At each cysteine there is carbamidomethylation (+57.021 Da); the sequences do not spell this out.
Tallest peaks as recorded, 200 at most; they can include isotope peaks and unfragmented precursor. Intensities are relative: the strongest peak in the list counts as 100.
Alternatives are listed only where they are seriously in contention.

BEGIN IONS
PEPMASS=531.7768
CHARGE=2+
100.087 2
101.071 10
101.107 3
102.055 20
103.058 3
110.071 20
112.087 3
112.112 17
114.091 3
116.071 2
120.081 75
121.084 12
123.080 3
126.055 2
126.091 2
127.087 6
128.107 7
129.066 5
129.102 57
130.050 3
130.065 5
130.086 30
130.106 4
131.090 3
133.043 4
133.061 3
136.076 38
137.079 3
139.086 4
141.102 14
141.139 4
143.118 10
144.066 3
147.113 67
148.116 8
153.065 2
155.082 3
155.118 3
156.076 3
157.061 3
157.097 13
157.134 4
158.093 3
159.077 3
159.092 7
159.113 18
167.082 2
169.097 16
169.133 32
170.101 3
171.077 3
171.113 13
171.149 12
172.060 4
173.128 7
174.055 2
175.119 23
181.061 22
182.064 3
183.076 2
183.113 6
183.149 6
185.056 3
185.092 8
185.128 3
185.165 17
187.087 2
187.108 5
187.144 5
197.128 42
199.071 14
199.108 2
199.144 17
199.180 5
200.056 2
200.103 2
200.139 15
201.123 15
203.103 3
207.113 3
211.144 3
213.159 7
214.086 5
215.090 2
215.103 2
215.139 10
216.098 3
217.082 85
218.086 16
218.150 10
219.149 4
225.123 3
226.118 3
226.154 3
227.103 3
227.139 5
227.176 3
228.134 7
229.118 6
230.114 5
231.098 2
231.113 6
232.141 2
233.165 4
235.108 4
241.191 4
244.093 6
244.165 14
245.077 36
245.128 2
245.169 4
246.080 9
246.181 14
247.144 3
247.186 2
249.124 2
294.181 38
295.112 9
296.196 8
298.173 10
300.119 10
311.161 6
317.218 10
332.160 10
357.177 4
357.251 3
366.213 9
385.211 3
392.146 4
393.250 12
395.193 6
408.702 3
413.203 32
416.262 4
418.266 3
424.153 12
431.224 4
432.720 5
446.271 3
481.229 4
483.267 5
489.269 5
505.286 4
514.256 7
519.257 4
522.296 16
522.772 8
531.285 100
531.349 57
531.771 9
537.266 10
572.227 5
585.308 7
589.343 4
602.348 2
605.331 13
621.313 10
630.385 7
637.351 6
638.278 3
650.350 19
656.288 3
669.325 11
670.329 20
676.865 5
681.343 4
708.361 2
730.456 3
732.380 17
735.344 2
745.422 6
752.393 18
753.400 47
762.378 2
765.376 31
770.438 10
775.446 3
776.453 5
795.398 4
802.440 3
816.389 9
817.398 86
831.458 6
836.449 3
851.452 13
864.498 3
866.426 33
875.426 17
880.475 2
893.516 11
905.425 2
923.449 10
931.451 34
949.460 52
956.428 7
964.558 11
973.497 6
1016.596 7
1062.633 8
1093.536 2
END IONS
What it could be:
1. (+26)-IGTDIQDFK: likely, 65%
Observed mass: 1061.539 Da
Peak labels:
101.07: imm Q
101.11: imm K
112.11: a1+
120.08: imm F
121.08: imm F isotope
129.10: y1-H2O+
130.09: y1-NH3+
131.09: y1-NH3+ isotope
147.11: y1+
148.12: y1+ isotope
169.13: a2+
197.13: b2+
294.18: y2+
298.17: b3+
357.18: internal-DIQ
385.21: a4+
395.19: b4-H2O+
413.20: b4+
519.26: y4-H2O+
522.77: precursor-H2O++
537.27: y4+
650.35: y5+
765.38: y6+
866.43: y7+
923.45: y8+

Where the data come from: The sample originates from Nicotiana benthamiana. The study isolates plant Cajal bodies from Nicotiana benthamiana leaves by fluorescence-activated nuclei and particle sorting of coilin-GFP-labelled particles and profiles them by label-free proteomics against nuclear input and negative-control samples. TurboID proximity labelling with Cajal body proteins as baits, against free TurboID, complements the isolated proteome. The deposited runs are search-engine peak list partitions, each pooling spectra from all samples of one experiment. Sample details: material: leaf nuclear fractions and isolated Cajal bodies; extract: fluorescence-activated sorted nuclei and particles, crosslink reversed; method: label-free, Orbitrap Exploris 480, top20 HCD; pooled peak list. The protease here was trypsin. Processing: isotope clusters collapsed and converted to charge 1; other peaks left as measured.